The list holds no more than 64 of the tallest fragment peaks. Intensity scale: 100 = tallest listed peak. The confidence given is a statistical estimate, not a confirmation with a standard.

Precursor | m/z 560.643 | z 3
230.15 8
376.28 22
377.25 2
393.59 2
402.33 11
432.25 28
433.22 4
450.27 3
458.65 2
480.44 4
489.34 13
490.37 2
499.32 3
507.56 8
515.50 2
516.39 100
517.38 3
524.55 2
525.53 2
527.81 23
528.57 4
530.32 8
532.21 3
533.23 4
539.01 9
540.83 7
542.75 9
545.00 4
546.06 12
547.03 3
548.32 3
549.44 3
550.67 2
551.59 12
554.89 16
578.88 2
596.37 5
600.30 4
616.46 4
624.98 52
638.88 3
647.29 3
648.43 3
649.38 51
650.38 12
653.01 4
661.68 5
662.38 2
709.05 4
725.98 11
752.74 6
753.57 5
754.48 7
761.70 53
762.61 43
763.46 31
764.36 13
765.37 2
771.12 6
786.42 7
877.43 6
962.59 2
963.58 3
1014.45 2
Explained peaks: {"y1": 376.28, "y1+i": 377.25, "b5(2+)": 402.33, "b2": 432.25, "b2+i": 433.22, "y2": 489.34, "y2+i": 490.37, "b7(2+)": 516.39, "b3": 533.23, "prec-H2O(3+)": 554.89, "b8(2+)": 596.37, "y8(2+)": 624.98, "b4": 647.29, "y3": 649.38, "y3+i": 650.38, "b9(2+)": 653.01, "y4": 764.36, "y4+i": 765.37, "b5-NH3": 786.42, "y5": 877.43}
Ranking:
1. [TMT6plex]-SDTNRLDC[Carbamidomethyl]LK[TMT6plex] - 99%
Modifications: a TMT 6/10/11-plex tag on the N-terminus, carbamidomethylation on C8 and a TMT 6/10/11-plex tag on K10
Calculated monoisotopic mass: 1678.9078 Da
Share of listed intensity explained: 51%
Cleavages seen: 8 of 9
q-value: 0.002
Neutral mass: 1678.907 Da

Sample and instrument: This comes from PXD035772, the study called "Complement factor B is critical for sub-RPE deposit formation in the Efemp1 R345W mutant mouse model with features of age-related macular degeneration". The sample analysed here came from Mus musculus. For digestion, trypsin was used. Instrument: Orbitrap Fusion Lumos; fragmentation: CID. The fragment scans are low resolution (about ±0.5 m/z).